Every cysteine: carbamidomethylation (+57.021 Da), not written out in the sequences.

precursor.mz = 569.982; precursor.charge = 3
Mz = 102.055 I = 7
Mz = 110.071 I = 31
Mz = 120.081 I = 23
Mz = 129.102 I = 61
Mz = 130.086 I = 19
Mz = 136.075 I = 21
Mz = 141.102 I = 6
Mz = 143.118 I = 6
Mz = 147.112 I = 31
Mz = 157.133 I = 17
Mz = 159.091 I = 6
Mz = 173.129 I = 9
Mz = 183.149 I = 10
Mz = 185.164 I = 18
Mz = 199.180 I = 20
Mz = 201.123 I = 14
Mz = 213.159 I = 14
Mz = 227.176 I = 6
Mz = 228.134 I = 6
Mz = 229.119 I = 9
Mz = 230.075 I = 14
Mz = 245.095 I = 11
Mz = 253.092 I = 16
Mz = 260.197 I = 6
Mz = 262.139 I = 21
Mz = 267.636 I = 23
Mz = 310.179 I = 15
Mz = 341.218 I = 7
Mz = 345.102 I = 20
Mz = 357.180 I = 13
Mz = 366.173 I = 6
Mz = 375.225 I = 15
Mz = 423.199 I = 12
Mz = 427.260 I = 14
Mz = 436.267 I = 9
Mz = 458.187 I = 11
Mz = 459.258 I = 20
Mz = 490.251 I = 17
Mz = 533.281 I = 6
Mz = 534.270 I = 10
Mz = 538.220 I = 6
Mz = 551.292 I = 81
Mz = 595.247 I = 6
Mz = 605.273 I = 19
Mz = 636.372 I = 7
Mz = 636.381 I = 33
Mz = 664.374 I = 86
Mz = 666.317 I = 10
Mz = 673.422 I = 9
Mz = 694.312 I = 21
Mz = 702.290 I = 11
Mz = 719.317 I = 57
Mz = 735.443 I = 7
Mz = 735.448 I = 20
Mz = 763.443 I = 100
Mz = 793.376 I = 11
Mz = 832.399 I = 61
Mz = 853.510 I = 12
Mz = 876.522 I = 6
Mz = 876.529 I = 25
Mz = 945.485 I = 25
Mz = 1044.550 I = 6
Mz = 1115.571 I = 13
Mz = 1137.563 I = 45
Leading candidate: KGIHDIIIVNDDLDK
Confidence in the match: 0.75
Close rivals: KGIHDIIVINDDLDK (prob. 0.25)
These differ by one swap of neighbours.
Precursor neutral mass: 1706.924 Da
Peak labels for the leading candidate:
Mz = 102.055 I = 7 annotation = unknown
Mz = 110.071 I = 31 annotation = H immonium
Mz = 120.081 I = 23 annotation = unknown
Mz = 129.102 I = 61 annotation = y1-H2O
Mz = 130.086 I = 19 annotation = y1-NH3
Mz = 136.075 I = 21 annotation = unknown
Mz = 141.102 I = 6 annotation = b3-H2O++
Mz = 143.118 I = 6 annotation = unknown
Mz = 147.112 I = 31 annotation = y1
Mz = 157.133 I = 17 annotation = unknown
Mz = 159.091 I = 6 annotation = unknown
Mz = 173.129 I = 9 annotation = unknown
Mz = 183.149 I = 10 annotation = unknown
Mz = 185.164 I = 18 annotation = unknown
Mz = 199.180 I = 20 annotation = unknown
Mz = 201.123 I = 14 annotation = unknown
Mz = 213.159 I = 14 annotation = unknown
Mz = 227.176 I = 6 annotation = unknown
Mz = 228.134 I = 6 annotation = unknown
Mz = 229.119 I = 9 annotation = unknown
Mz = 230.075 I = 14 annotation = unknown
Mz = 245.095 I = 11 annotation = unknown
Mz = 253.092 I = 16 annotation = unknown
Mz = 260.197 I = 6 annotation = unknown
Mz = 262.139 I = 21 annotation = y2
Mz = 267.636 I = 23 annotation = b5-NH3++
Mz = 310.179 I = 15 annotation = unknown
Mz = 341.218 I = 7 annotation = unknown
Mz = 345.102 I = 20 annotation = int NDD
Mz = 357.180 I = 13 annotation = unknown
Mz = 366.173 I = 6 annotation = int IHD
Mz = 375.225 I = 15 annotation = y3
Mz = 423.199 I = 12 annotation = int GIHD
Mz = 427.260 I = 14 annotation = unknown
Mz = 436.267 I = 9 annotation = b4
Mz = 458.187 I = 11 annotation = int NDDL
Mz = 459.258 I = 20 annotation = unknown
Mz = 490.251 I = 17 annotation = y4
Mz = 533.281 I = 6 annotation = b5-H2O
Mz = 534.270 I = 10 annotation = b5-NH3
Mz = 538.220 I = 6 annotation = unknown
Mz = 551.292 I = 81 annotation = b5
Mz = 595.247 I = 6 annotation = unknown
Mz = 605.273 I = 19 annotation = y5
Mz = 636.372 I = 7 annotation = unknown
Mz = 636.381 I = 33 annotation = a6
Mz = 664.374 I = 86 annotation = b6
Mz = 666.317 I = 10 annotation = unknown
Mz = 673.422 I = 9 annotation = unknown
Mz = 694.312 I = 21 annotation = unknown
Mz = 702.290 I = 11 annotation = y6-NH3
Mz = 719.317 I = 57 annotation = y6
Mz = 735.443 I = 7 annotation = unknown
Mz = 735.448 I = 20 annotation = unknown
Mz = 763.443 I = 100 annotation = unknown
Mz = 793.376 I = 11 annotation = unknown
Mz = 832.399 I = 61 annotation = unknown
Mz = 853.510 I = 12 annotation = unknown
Mz = 876.522 I = 6 annotation = unknown
Mz = 876.529 I = 25 annotation = unknown
Mz = 945.485 I = 25 annotation = unknown
Mz = 1044.550 I = 6 annotation = y9
Mz = 1115.571 I = 13 annotation = unknown
Mz = 1137.563 I = 45 annotation = unknown

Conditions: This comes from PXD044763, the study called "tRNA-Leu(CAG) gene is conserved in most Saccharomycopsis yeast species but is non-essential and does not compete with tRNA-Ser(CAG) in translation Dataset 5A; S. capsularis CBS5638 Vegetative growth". Derived from Saccharomycopsis capsularis. Digestion protease: trypsin. Analysis was carried out on Q Exactive. Fragment m/z values are singly charged equivalents where a charge could be assigned, and as recorded otherwise.